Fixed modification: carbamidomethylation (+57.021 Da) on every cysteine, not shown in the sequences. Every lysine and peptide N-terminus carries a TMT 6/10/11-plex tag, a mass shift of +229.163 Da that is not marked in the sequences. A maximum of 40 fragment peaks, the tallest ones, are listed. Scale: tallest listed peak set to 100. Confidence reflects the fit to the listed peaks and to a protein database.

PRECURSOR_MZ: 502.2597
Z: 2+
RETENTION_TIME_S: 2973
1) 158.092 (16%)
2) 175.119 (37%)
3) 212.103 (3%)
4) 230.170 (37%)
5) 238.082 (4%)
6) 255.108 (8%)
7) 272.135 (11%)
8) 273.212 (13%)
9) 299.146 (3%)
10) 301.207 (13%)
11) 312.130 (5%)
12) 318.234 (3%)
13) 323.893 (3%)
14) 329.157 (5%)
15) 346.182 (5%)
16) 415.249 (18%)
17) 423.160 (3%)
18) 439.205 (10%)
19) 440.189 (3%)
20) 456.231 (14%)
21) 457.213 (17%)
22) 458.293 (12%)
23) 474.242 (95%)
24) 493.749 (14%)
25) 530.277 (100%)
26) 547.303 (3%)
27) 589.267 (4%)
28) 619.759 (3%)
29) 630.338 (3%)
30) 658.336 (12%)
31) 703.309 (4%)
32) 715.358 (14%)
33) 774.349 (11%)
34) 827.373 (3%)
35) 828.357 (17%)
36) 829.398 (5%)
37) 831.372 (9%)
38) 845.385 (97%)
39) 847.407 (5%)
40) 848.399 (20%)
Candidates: {"ANDQGNR": 0.99}
Modifications: only the fixed ones | Theoretical neutral mass: 1002.5046 Da | Precursor mass error: +0.3 ppm | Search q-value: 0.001 | Specificity: one end was not made by the enzyme | Order taken from the database: none
Assignments: y(1) (175.12); y(3) (346.18); y(4) (474.24); y(5) (589.27); y(6) (703.31); b(1) (301.21); b(2) (415.25); b(3) (530.28); b(4) (658.34); b(5) (715.36); b(6) (829.40); y(1)-NH3 (158.09); y(2)-NH3 (272.14); y(3)-NH3 (329.16); y(4)-H2O (456.23); y(4)-NH3 (457.21); a(1) (273.21); a(4) (630.34); prec-NH3++ (493.75); intact tag (230.17)

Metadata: In terms of species, the sample is from Homo sapiens. The proteins underwent trypsin digestion. Instrument and fragmentation method: Q Exactive, HCD.